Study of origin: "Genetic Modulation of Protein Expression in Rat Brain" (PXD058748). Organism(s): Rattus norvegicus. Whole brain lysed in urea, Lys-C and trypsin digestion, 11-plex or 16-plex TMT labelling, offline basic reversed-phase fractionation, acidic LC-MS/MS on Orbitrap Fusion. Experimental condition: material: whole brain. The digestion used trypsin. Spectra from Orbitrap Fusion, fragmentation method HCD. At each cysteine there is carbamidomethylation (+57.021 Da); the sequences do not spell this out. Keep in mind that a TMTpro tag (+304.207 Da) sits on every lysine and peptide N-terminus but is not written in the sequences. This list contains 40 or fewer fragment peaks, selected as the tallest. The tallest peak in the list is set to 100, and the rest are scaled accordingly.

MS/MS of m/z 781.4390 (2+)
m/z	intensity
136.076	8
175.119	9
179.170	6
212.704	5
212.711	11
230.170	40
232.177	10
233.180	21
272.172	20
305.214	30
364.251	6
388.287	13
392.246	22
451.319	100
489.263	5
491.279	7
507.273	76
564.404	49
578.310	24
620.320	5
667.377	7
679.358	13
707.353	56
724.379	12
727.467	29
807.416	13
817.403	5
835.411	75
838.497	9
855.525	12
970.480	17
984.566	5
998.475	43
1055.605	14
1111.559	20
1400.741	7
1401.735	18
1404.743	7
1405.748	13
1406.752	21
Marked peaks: 451.319 [y1], 564.404 [y2], 727.467 [y3], 855.525 [y4], 984.566 [y5], 1055.605 [y6], 392.246 [b1], 507.273 [b2], 578.310 [b3], 707.353 [b4], 835.411 [b5], 998.475 [b6], 1111.559 [b7], 838.497 [y4-17], 489.263 [b2-18], 817.403 [b5-18], 364.251 [a1], 679.358 [a4], 807.416 [a5], 970.480 [a6], 136.076 [immonium Y], 305.214 [tag ion]
Peptide call: SDAEQYLK - 0.99
Calculated monoisotopic mass: 1560.8645 Da
Mass error: -0.7 ppm
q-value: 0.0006
Protein: Exocyst complex component 5 (Exoc5, P97878)
Residues: 298-305
Protein's organism: Rattus norvegicus
Residues whose order the peaks leave open: none